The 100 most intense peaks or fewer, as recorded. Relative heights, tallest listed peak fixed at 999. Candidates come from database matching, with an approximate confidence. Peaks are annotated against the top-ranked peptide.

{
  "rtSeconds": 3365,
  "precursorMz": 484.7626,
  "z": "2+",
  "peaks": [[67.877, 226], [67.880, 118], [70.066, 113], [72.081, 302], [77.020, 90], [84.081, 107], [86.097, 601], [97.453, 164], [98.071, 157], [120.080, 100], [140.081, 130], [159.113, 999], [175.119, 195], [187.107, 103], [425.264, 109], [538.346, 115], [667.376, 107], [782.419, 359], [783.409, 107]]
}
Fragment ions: a2 at 159.113 | imm(L/I) at 86.097 | y6 at 782.419 | imm(V) at 72.081 | y1 at 175.119 | y4 at 538.346 | y3 at 425.264 | y5 at 667.376 | b2 at 187.107
Sequence: SVDELLHR (99%)
Chemical formula: C41H69N13O14; Theoretical neutral mass: 967.5087 Da; Intensity explained: 69%; Bonds covered: 5 of 7; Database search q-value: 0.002; From protein: Uncharacterized protein (CHLRE_13g563150v5, A8HR93)

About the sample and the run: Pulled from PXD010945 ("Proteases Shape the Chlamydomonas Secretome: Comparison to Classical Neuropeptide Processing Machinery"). The material is from Chlamydomonas reinhardtii. Sample details: material: soluble secretome of mating gametes; extract: SDS-PAGE gel slice, tryptic digest. Digestion was done with trypsin. Data were collected on Orbitrap Fusion.